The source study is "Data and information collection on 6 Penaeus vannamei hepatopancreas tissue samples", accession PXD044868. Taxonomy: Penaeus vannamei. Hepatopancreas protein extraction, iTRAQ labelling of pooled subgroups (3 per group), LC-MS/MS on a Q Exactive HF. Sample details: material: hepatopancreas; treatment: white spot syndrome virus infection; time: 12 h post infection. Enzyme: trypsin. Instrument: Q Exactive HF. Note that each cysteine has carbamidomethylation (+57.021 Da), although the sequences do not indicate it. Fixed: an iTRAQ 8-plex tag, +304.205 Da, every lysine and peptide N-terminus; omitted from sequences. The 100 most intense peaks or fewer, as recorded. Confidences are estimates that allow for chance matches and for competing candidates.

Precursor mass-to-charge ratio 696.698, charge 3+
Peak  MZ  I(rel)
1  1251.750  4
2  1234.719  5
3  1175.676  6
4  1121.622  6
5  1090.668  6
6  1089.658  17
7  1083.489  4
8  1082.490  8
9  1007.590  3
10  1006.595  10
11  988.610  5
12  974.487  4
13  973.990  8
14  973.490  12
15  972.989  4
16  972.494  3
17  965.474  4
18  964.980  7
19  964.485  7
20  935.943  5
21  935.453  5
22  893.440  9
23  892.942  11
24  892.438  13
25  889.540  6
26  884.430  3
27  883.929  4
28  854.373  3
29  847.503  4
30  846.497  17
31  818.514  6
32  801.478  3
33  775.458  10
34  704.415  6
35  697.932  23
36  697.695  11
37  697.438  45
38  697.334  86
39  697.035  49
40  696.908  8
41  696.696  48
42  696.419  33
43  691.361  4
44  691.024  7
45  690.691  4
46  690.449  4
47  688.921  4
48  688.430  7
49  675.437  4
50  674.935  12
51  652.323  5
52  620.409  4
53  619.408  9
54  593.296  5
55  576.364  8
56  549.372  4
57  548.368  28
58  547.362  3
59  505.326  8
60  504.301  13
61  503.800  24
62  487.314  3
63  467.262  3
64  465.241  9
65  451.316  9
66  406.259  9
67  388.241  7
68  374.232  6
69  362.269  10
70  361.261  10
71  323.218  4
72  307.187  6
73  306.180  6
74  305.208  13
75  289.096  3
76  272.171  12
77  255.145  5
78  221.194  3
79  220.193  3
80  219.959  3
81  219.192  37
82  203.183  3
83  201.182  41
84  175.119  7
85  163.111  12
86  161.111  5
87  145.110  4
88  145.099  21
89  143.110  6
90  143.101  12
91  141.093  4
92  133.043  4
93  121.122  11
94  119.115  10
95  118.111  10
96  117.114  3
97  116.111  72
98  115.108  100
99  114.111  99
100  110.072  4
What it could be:
  CQCTLDSTNKPR | 99%
Modified residues: only the fixed ones
Formula: C71[13C]14H146N26[15N]2O28S2
Theoretical neutral mass: 2087.0713 Da
Backbone bonds with an ion: 8 of 11
Protein's organism: Penaeus vannamei
Order not shown by the fragments: C3-T4, S7-T8, N9-K10
Ions assigned: 175.119 is y1, 272.171 is y2, 818.514 is y4, 1006.595 is y6, 503.800 is y6++, 1121.622 is y7, 1234.719 is y8, 465.241 is b1, 593.296 is b2, 854.373 is b4, 1082.490 is b6, 255.145 is y2-NH3, 801.478 is y4-NH3, 690.691 is precursor-H2O+++, 691.024 is precursor-NH3+++, 696.696 is precursor+++, 133.043 is Imm-C(cam), 114.111 is reporter ion, 115.108 is reporter ion, 116.111 is reporter ion, 117.114 is reporter ion, 118.111 is reporter ion, 119.115 is reporter ion, 121.122 is reporter ion, 504.301 is y6++ 13C, 691.361 is precursor-NH3+++ 13C, 697.035 is precursor+++ 13C, 1083.489 is b6 13C
Probable second peptide in the scan: TVAQAAPK, charge 2, m/z 697.43; its peaks: 451.316 is y1, 505.326 is b2, 548.368 is y2, 576.364 is b3, 619.408 is y3, 690.449 is y4, 775.458 is b5, 846.497 is b6, 889.540 is y6, 988.610 is y7